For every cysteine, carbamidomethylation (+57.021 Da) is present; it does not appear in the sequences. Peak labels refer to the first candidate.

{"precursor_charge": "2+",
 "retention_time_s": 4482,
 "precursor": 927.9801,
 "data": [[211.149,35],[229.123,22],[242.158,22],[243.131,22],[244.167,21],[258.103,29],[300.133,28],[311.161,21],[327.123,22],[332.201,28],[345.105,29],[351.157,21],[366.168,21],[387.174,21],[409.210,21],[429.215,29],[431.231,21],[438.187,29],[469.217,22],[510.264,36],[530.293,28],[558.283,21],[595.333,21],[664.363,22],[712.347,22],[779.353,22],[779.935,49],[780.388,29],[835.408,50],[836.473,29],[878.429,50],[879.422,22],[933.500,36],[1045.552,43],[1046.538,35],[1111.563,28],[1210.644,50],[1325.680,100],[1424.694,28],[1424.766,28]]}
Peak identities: 300.133 b3-18, 431.231 b4, 510.264 y4, 530.293 b5, 1111.563 y9, 1210.644 y10, 1325.680 y11, 1424.766 y12
Candidate sequences: {"YGPIVDVYIPLDFSTR": "90%"}
PTMs: none
Calculated monoisotopic mass: 1853.9564 Da
Precursor mass error: -5.8 ppm
Explained intensity: 26%
Cleavages seen: 5 of 15
Precursor neutral mass: 1853.946 Da
Order taken from the database: Y1-I4, Y8-D12, F13-R16

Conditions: The biological material was derived from Oncorhynchus mykiss. Sample conditions: material: posterior intestinal mucosa; treatment: Yersinia ruckeri biotype 1 (CSF007-82) bath exposure; time: 3 days post exposure; extract: FASP tryptic digest. Peptides were produced with trypsin as the protease. The mass spectrometer used for acquisition was TripleTOF 5600.